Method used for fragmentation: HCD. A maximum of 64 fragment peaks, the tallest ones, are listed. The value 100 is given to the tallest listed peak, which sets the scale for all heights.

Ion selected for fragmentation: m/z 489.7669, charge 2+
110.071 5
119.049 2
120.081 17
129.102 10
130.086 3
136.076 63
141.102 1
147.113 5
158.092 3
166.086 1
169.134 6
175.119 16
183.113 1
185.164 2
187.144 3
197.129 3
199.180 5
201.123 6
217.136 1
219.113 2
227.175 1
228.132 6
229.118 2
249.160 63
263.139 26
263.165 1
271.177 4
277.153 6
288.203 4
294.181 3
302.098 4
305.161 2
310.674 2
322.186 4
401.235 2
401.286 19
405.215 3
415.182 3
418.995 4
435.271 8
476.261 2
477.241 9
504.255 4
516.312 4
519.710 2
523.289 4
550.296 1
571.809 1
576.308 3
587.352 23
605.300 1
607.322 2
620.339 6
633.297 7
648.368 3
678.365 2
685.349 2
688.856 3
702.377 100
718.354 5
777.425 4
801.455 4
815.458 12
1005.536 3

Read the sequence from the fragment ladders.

Given a precursor m/z of 489.7669 and a charge of 2+, the neutral mass equals 977.519 Da.

y ladder (C-terminus first), start = water + proton (19.018):
y1 175.119: +156.101 = R
y2 288.203: +113.084 = L/I
y3 401.286: +113.083 = L/I
y4 516.312: +115.026 = D
y5 587.352: +71.040 = A
y6 702.377: +115.025 = D
y7 815.458: +113.081 = L/I
MH+ - last y ion: 163.07 = Y

Calculated mass 977.518 Da; matched peptide YIDADLLR. The ladders do not distinguish L from I.

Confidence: 0.99
What each peak is: 136.08 imm Y | 158.09 y1-NH3 | 175.12 y1 | 199.18 int LL-CO | 201.12 int ID-CO | 227.18 int LL | 229.12 int ID | 249.16 a2 | 271.18 y2-NH3 | 277.15 b2 | 288.20 y2 | 294.18 y5²⁺ | 302.10 int DAD | 401.29 y3 | 415.18 int IDAD | 516.31 y4 | 587.35 y5 | 685.35 y6-NH3 | 702.38 y6 | 815.46 y7